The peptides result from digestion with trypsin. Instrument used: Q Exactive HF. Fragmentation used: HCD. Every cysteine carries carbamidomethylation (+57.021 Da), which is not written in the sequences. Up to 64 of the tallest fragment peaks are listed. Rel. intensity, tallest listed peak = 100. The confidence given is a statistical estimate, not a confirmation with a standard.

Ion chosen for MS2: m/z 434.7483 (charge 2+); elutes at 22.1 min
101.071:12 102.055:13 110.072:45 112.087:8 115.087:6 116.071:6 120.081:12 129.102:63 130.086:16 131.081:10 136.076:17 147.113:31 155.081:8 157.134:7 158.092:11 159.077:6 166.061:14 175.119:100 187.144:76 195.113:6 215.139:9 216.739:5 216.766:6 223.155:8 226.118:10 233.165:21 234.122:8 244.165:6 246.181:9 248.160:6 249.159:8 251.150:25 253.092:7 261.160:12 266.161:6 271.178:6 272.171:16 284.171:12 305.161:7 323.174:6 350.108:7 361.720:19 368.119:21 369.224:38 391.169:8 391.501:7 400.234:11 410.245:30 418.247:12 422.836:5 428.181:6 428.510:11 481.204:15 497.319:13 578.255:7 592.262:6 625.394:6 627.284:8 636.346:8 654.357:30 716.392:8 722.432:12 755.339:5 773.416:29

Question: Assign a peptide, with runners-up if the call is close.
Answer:
1. TIEQIHK	good

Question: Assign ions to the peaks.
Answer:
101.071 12 immonium Q
102.055 13 immonium E
110.072 45 immonium H
112.087 8 unassigned
115.087 6 unassigned
116.071 6 unassigned
120.081 12 unassigned
129.102 63 y1-H2O+
130.086 16 y1-NH3+
131.081 10 unassigned
136.076 17 unassigned
147.113 31 y1+
155.081 8 unassigned
157.134 7 unassigned
158.092 11 unassigned
159.077 6 unassigned
166.061 14 unassigned
175.119 100 unassigned
187.144 76 a2+
195.113 6 unassigned
215.139 9 b2+
216.739 5 unassigned
216.766 6 unassigned
223.155 8 unassigned
226.118 10 unassigned
233.165 21 unassigned
234.122 8 unassigned
244.165 6 unassigned
246.181 9 unassigned
248.160 6 unassigned
249.159 8 unassigned
251.150 25 unassigned
253.092 7 unassigned
261.160 12 unassigned
266.161 6 y2-H2O+
271.178 6 unassigned
272.171 16 unassigned
284.171 12 y2+
305.161 7 unassigned
323.174 6 unassigned
350.108 7 unassigned
361.720 19 unassigned
368.119 21 unassigned
369.224 38 unassigned
391.169 8 unassigned
391.501 7 unassigned
400.234 11 unassigned
410.245 30 unassigned
418.247 12 unassigned
422.836 5 unassigned
428.181 6 unassigned
428.510 11 unassigned
481.204 15 unassigned
497.319 13 unassigned
578.255 7 unassigned
592.262 6 unassigned
625.394 6 unassigned
627.284 8 unassigned
636.346 8 y5-H2O+
654.357 30 y5+
716.392 8 unassigned
722.432 12 unassigned
755.339 5 unassigned
773.416 29 unassigned

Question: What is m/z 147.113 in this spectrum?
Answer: The peak at m/z 147.113 is assigned to y1+, which represents the last residue (K), charge 1+.

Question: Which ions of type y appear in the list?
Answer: y1, y2 and y5.

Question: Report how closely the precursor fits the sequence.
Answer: Against the calculated m/z of 434.7480, the error is +0.7 ppm.

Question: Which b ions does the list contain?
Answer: b2.